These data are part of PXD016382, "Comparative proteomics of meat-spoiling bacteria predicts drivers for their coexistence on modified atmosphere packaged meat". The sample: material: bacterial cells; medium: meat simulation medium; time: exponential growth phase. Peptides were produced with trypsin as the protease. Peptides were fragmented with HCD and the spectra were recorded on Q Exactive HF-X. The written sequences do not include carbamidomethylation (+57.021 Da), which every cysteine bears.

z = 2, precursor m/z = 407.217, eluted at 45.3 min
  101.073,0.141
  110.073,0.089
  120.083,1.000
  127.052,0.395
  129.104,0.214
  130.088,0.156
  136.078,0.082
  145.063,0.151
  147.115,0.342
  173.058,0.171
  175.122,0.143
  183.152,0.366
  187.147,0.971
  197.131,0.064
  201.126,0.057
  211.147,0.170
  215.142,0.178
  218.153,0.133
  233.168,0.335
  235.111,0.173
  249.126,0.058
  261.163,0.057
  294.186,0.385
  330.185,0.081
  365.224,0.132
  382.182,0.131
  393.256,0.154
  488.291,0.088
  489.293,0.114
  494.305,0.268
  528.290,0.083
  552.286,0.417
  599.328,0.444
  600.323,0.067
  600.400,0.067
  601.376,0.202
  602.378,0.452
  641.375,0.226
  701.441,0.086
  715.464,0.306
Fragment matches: {"imm. F": 120.083, "y2": 294.186, "y1": 147.115, "y4": 494.305, "y5": 641.375, "y1-18": 129.104, "b2": 173.058, "y1-17": 130.088, "y3": 393.256, "a2": 145.063}
Putative IDs:
  GDFTVFK | 0.99
PTMs: none
Formula: C39H56N8O11
Calculated monoisotopic mass: 812.4069 Da
Matched intensity: 34%
Bond coverage: 5 of 6